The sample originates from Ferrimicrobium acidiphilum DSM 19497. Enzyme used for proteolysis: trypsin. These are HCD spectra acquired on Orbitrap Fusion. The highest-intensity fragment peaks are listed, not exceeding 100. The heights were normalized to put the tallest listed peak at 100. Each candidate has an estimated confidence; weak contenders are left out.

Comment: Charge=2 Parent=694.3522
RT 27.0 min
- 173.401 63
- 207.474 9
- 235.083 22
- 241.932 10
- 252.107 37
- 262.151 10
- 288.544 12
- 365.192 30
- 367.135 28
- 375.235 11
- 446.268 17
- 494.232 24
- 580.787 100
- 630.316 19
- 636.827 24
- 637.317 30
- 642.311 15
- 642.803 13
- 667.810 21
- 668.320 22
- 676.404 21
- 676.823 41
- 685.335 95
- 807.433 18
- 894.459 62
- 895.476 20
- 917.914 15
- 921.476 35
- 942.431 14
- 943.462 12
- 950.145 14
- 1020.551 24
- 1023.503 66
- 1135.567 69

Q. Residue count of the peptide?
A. Residues: 13.

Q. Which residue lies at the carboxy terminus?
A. Arginine, written R.

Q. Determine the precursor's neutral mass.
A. It is 1386.690 Da, since (m/z − 1.00728) × 2 gives that value.

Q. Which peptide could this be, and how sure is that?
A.
  AGVHEGYLDALSR	confident, 99%

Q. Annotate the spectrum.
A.
mz,ion
262.151,y2
365.192,b4
375.235,y3
446.268,y4
494.232,b5
580.787,y10 2+
630.316,y11 2+
685.335,p-H2O 2+
894.459,y8
942.431,b9
1023.503,y9

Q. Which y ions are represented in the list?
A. y2, y3, y4, y8, y9, y10 and y11.

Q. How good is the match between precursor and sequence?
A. The calculated m/z is 694.3519, so the error is +0.5 ppm.